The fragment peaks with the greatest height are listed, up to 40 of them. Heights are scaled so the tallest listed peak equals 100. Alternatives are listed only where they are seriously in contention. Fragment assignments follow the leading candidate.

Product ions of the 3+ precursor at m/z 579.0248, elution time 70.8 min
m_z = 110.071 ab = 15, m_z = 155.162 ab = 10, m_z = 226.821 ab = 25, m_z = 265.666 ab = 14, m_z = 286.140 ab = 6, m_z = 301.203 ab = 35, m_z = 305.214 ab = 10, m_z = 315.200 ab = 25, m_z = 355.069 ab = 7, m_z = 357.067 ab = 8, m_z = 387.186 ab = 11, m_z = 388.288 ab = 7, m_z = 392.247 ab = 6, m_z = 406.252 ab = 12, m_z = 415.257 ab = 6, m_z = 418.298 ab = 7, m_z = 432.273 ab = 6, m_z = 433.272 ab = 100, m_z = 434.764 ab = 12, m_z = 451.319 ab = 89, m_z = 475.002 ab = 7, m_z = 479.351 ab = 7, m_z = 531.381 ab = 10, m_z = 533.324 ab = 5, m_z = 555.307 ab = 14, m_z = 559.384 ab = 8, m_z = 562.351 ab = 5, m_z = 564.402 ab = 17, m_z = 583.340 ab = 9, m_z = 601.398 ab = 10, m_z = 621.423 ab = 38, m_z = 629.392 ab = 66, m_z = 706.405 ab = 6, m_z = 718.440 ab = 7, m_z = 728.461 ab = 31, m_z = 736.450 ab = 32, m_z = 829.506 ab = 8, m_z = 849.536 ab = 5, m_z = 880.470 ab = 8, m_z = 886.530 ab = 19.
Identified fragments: 451.319 -> y1; 564.402 -> y2; 621.423 -> y3; 736.450 -> y4; 849.536 -> y5; 433.272 -> b1; 629.392 -> b3; 728.461 -> b4; 829.506 -> b5; 886.530 -> b6; 718.440 -> y4-H2O; 601.398 -> a3; 286.140 -> internal-GLD; 387.186 -> internal-TGLD; 305.214 -> whole tag
Candidates:
* [TMTpro]-QPVVTGLDGLK[TMTpro]	firm
Precursor mass error: -0.6 ppm
Species: Bdellovibrio bacteriovorus
Precursor neutral mass: 1734.053 Da

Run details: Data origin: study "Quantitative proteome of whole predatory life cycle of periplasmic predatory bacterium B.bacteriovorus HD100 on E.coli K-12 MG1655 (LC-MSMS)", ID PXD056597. The sample was sourced from Bdellovibrio bacteriovorus HD100. Sample details: strain: HD100 and K-12 MG1655; material: cell pellet; genotype: wild type; medium: Ca/HEPES buffer. Proteins were subjected to digestion with trypsin. Measurements were performed with Orbitrap Fusion Lumos as the instrument.